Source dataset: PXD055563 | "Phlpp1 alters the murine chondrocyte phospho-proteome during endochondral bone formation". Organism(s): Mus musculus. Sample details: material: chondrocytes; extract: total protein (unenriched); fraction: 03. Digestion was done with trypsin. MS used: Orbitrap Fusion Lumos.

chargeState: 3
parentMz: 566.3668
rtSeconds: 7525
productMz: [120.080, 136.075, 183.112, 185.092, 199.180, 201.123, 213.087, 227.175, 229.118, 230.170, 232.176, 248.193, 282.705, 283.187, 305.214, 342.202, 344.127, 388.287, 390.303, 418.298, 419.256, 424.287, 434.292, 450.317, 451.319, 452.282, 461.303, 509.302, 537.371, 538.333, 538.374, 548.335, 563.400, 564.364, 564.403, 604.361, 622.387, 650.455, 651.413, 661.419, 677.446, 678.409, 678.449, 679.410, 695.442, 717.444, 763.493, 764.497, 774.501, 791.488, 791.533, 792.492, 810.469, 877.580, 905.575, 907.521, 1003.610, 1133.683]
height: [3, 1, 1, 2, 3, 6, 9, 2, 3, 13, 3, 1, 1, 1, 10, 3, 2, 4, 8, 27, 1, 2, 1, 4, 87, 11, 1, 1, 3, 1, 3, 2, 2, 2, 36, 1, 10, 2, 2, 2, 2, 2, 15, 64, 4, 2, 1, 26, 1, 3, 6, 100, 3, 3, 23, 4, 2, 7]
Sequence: [TMTpro]-LFGGLILDIK[TMTpro]
Conf.: strong, 95%
Could also be: none
Theoretical neutral mass: 1696.0784 Da; Explained intensity: 78%; Backbone bonds with an ion: 7 of 9; Precursor neutral mass: 1696.079 Da; Order taken from the database: F2-G3, L7-D8
Peak annotations: 120.080 = imm(F), 199.180 = int LI-CO, 201.123 = int LD-CO, 227.175 = int LI, 229.118 = int LD, 282.705 = y2²⁺, 305.214 = tag ion, 342.202 = int ILD, 390.303 = a1, 418.298 = b1, 434.292 = y1-NH3, 451.319 = y1, 537.371 = a2, 564.403 = y2, 622.387 = b3, 651.413 = a4, 661.419 = y3-H2O, 679.410 = b4, 764.497 = a5, 774.501 = y4-H2O, 792.492 = b5, 877.580 = a6, 905.575 = b6, 1133.683 = b8
Another precursor seems to contribute: [TMTpro]-FLILPDMLK[TMTpro] (3+), giving 678.449 = b3, 695.442 = y3, 791.533 = b4, 810.469 = y4, 907.521 = y5, 1003.610 = b6